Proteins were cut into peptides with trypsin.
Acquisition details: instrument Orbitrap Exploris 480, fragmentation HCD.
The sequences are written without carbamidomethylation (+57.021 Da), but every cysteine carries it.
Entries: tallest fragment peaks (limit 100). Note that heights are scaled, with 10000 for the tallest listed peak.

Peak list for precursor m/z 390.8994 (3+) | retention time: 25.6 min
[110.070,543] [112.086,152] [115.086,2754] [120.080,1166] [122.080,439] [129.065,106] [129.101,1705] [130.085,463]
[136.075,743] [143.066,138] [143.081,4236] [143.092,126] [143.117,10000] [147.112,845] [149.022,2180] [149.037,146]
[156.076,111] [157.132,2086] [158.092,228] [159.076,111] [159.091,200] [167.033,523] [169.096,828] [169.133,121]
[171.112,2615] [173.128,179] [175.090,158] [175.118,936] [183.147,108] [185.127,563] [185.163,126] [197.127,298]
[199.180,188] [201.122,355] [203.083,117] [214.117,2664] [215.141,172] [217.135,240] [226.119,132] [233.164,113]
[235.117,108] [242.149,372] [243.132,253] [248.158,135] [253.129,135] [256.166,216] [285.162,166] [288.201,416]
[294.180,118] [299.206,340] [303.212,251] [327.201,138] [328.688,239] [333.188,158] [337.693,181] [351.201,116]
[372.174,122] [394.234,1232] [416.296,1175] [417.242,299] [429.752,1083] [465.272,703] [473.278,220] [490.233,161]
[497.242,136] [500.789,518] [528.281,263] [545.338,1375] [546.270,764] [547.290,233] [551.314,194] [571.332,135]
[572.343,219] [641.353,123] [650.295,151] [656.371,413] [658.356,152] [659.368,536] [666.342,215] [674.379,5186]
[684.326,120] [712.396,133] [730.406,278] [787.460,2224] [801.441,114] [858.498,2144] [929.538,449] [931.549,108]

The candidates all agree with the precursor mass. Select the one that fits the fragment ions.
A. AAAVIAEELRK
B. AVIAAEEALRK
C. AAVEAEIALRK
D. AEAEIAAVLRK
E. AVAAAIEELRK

Best fit: E
b and y ions matched: 10 for A, 5 for B, 7 for C, 3 for D and 15 for E.

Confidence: 0.99
Annotation:
143.12: a2
674.38: y5
143.08: int(AA)
115.09: int(AA-CO)
214.12: int(AAA)
171.11: b2
787.46: y6
858.50: y7
157.13: int(AI-CO)
129.10: y1-H2O
545.34: y4
394.23: y6 2+
416.30: y3
429.75: y7 2+
147.11: y1
465.27: y8 2+
185.13: int(AI)
500.79: y9 2+
130.09: y1-NH3
929.54: y8
656.37: y5-H2O
242.15: b3
243.13: int(IE)
303.21: y2
328.69: y5-H2O 2+
256.17: int(AAI)
337.69: y5 2+
112.09: Imm-R-NH3
327.20: int(AAAI)
372.17: int(IEE)